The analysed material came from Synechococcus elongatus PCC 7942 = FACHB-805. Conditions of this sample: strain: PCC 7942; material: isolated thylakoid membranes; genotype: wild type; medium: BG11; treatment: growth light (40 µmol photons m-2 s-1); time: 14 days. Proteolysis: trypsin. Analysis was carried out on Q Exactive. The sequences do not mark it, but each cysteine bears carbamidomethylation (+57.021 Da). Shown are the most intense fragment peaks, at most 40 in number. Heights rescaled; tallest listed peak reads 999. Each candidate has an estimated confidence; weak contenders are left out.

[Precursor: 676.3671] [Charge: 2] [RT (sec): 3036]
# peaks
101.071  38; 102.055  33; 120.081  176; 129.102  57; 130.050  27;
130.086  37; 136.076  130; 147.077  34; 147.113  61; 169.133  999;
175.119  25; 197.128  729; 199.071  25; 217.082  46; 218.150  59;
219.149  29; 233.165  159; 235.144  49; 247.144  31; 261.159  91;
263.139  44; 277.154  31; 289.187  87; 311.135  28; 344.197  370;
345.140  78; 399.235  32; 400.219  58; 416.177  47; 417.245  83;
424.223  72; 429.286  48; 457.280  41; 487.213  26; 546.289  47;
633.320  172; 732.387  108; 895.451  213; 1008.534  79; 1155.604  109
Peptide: PVFIYVSEQAAK (confident)
Molecular formula: C64H98N14O18
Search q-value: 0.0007
From protein: Protein SphX (sphX, P39665)
Location: 258-269
Precursor neutral mass: 1350.720 Da
Peaks accounted for:
101.071  immonium Q
102.055  immonium E
120.081  immonium F
129.102  y_1-H2O
130.086  y_1-NH3
136.076  immonium Y
147.113  y_1
169.133  a_2
197.128  b_2
199.071  int. SE-H2O
217.082  int. SE
218.150  y_2
219.149  int. VF-CO
233.165  int. FI-CO
235.144  int. YV-CO
247.144  int. VF
261.159  int. FI
263.139  int. YV
277.154  int. IY
289.187  y_3
344.197  b_3
345.140  int. SEQ
399.235  y_4-H2O
400.219  y_4-NH3
416.177  int. SEQA
417.245  y_4
424.223  int. FIY
429.286  a_4
457.280  b_4
546.289  y_5
633.320  y_6
732.387  y_7
895.451  y_8
1008.534  y_9
1155.604  y_10